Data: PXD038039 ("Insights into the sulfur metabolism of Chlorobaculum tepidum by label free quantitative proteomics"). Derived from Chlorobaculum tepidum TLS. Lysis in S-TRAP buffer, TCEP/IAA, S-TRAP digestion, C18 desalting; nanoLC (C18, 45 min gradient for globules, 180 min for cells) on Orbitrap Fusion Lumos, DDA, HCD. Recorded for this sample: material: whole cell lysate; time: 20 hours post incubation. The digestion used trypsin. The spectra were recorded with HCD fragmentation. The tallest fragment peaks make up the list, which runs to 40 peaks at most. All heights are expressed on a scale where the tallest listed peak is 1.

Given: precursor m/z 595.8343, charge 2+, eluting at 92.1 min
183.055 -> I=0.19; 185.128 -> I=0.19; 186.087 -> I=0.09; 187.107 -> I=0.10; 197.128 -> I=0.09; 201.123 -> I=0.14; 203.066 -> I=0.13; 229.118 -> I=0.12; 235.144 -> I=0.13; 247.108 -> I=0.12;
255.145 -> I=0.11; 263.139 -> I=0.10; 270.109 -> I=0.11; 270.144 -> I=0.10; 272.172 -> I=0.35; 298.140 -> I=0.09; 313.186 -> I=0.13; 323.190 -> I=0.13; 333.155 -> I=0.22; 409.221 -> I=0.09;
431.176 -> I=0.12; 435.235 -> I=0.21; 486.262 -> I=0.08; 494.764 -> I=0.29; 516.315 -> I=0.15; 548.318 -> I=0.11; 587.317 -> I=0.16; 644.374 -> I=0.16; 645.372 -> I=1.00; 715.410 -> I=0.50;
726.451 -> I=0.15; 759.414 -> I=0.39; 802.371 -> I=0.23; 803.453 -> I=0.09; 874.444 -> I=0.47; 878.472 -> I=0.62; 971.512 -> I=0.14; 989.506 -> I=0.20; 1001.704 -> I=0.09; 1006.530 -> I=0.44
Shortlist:
* AIQYAQELVR (90%)
Precursor mass error: +7.2 ppm
Backbone bonds with an ion: 5 of 9
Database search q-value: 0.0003
Precursor neutral mass: 1189.654 Da
Peaks accounted for:
183.055 -> I=0.19 [?]; 185.128 -> I=0.19 [b2]; 186.087 -> I=0.09 [?]; 187.107 -> I=0.10 [?]; 197.128 -> I=0.09 [?]; 201.123 -> I=0.14 [?]; 203.066 -> I=0.13 [?]; 229.118 -> I=0.12 [?]; 235.144 -> I=0.13 [?]; 247.108 -> I=0.12 [?];
255.145 -> I=0.11 [?]; 263.139 -> I=0.10 [?]; 270.109 -> I=0.11 [?]; 270.144 -> I=0.10 [?]; 272.172 -> I=0.35 [?]; 298.140 -> I=0.09 [?]; 313.186 -> I=0.13 [b3]; 323.190 -> I=0.13 [?]; 333.155 -> I=0.22 [?]; 409.221 -> I=0.09 [?];
431.176 -> I=0.12 [?]; 435.235 -> I=0.21 [?]; 486.262 -> I=0.08 [?]; 494.764 -> I=0.29 [y8-H2O^2]; 516.315 -> I=0.15 [y4]; 548.318 -> I=0.11 [?]; 587.317 -> I=0.16 [p-NH3^2]; 644.374 -> I=0.16 [y5]; 645.372 -> I=1.00 [?]; 715.410 -> I=0.50 [y6];
726.451 -> I=0.15 [?]; 759.414 -> I=0.39 [?]; 802.371 -> I=0.23 [?]; 803.453 -> I=0.09 [?]; 874.444 -> I=0.47 [?]; 878.472 -> I=0.62 [y7]; 971.512 -> I=0.14 [?]; 989.506 -> I=0.20 [y8-NH3]; 1001.704 -> I=0.09 [?]; 1006.530 -> I=0.44 [y8]